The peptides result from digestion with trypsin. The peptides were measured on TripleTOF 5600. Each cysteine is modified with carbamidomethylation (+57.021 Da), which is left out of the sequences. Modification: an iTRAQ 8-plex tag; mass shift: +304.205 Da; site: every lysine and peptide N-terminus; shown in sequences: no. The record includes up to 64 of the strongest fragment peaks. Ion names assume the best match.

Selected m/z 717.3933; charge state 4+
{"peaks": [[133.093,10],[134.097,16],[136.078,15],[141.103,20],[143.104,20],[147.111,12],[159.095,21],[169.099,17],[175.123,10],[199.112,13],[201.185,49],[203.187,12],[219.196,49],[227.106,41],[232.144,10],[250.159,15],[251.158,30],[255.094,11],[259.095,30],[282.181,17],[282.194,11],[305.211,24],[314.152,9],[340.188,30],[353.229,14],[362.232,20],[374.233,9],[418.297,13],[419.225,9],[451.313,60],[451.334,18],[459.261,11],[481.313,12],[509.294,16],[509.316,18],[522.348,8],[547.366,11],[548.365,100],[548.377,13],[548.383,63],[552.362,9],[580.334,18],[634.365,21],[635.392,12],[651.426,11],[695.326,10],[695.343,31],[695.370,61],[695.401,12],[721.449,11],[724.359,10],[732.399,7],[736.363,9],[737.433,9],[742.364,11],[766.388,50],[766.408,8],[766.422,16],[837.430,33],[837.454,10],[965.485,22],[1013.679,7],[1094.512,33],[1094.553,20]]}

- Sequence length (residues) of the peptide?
  Residue count: 22.

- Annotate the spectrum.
  451.313 -> y1 +K, 548.365 -> y2 +P, 1013.679 -> y7, 362.232 -> b1 +G, 509.294 -> b2 +F, 580.334 -> b3 +A, 695.370 -> b4 +D, 766.408 -> b5 +A, 837.430 -> b6 +A, 965.485 -> b7 +Q, 1094.553 -> b8 +E, 635.392 -> y10-NH3^2, 481.313 -> a2, 282.181 -> internal-PAL, 305.211 -> intact tag

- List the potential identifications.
  GFADAAQEPELFTTAPALAIPK - very high, 99%

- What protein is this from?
  Uncharacterized protein (Ahy_A01g000656, A0A445EKU2), residues 283 to 304; number of other genes with the same peptide: 2.

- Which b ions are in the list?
  b1, b2, b3, b4, b5, b6, b7 and b8.

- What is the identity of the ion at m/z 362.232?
  That peak, m/z 362.232, is b1: the first residue (G), charge 1+.

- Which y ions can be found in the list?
  y1, y2 and y7.